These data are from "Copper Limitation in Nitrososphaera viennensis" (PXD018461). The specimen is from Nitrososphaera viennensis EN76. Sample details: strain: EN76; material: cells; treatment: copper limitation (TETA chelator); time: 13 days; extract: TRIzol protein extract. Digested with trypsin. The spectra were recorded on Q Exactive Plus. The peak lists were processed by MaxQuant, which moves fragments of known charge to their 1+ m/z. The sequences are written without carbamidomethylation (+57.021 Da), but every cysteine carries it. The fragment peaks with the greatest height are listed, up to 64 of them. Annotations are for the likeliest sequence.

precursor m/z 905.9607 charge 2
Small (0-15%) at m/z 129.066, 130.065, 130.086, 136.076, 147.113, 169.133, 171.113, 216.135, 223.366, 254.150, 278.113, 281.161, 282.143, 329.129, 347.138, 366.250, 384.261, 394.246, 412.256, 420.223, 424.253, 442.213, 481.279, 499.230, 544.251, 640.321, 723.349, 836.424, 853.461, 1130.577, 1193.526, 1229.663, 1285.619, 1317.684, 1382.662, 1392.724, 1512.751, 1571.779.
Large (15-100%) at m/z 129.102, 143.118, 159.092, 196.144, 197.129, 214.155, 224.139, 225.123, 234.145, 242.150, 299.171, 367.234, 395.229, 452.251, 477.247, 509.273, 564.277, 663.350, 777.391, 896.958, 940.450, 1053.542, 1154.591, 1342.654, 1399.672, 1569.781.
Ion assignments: y1-H2O 129.102 | y1-NH3 130.086 | imm Y 136.076 | int LG-CO 143.118 | y1 147.113 | imm W 159.092 | int LG 171.113 | a2 214.155 | y2-H2O 216.135 | b2-H2O 224.139 | b2-NH3 225.123 | y2 234.145 | b2 242.150 | int YN 278.113 | b3-H2O 281.161 | b3-NH3 282.143 | b3 299.171 | int GGMT 347.138 | a4 384.261 | b4-H2O 394.246 | b4-NH3 395.229 | b4 412.256 | y3 420.223 | b5-NH3 452.251 | y4 477.247 | b6-NH3 509.273 | y5 564.277 | b7-NH3 640.321 | y6 663.350 | y7 777.391 | b9-H2O 853.461 | parent-H2O++ 896.958 | y8 940.450 | y9 1053.542 | b11-H2O 1130.577 | y10 1154.591 | y11 1285.619 | y12 1342.654 | y13 1399.672 | y14 1512.751 | y15 1569.781
Proposed peptide: QLGIGGMTIYNVSGWSK (99%)
Calculated mass: 1809.9084 Da
Precursor error: -0.8 ppm
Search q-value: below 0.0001
From protein: Nitrogen regulatory protein P-II (glnB, A0A060HHF7)
Species: Nitrososphaera viennensis
Residues the ladder does not order: Q1-L2